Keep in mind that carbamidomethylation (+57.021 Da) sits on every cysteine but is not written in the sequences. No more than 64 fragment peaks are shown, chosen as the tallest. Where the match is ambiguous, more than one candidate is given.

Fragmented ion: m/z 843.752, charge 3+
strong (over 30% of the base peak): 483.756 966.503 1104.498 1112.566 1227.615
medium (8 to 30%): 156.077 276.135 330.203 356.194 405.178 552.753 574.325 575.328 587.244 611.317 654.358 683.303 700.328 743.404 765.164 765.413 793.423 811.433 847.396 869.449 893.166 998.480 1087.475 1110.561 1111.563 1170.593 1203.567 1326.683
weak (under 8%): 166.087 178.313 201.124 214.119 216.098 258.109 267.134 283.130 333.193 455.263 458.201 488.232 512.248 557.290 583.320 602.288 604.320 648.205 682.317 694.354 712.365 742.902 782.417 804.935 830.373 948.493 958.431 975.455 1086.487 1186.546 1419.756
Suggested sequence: NTNQEIFQEVVGGFPSQAQVTVH (prob. 0.99)
Chemical formula: C111H169N31O37; Theoretical neutral mass: 2528.2296 Da; Matched intensity: 62%; Backbone bonds with an ion: 19 of 22; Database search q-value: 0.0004; Species: Homo sapiens; Precursor neutral mass: 2528.234 Da; Cleavage: one end was not made by the enzyme; Residues the ladder does not order: N1-T2, N3-Q4, T21-V22
Fragment ions: 156.077 is y(1) | 201.124 is internal VT | 214.119 is internal VGG | 216.098 is b(2) | 258.109 is internal QE | 276.135 is internal FQ | 356.194 is y(3) | 405.178 is internal FQE | 455.263 is y(4) | 458.201 is b(4) | 483.756 is y(9)^2 | 512.248 is internal PSQAQ | 557.290 is y(10)^2 | 583.320 is y(5) | 587.244 is b(5) | 611.317 is internal PSQAQV | 654.358 is y(6) | 682.317 is b(6)-H2O | 683.303 is b(6)-NH3 | 700.328 is b(6) | 782.417 is y(7) | 830.373 is b(7)-NH3 | 847.396 is b(7) | 869.449 is y(8) | 948.493 is y(9)-H2O | 958.431 is b(8)-NH3 | 966.503 is y(9) | 975.455 is b(8) | 1086.487 is b(9)-H2O | 1087.475 is b(9)-NH3 | 1104.498 is b(9) | 1170.593 is y(11) | 1186.546 is b(10)-NH3 | 1203.567 is b(10) | 1227.615 is y(12) | 1326.683 is y(13)

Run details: Organism of origin: Homo sapiens. Digest: chymotrypsin. Fragmentation used: HCD.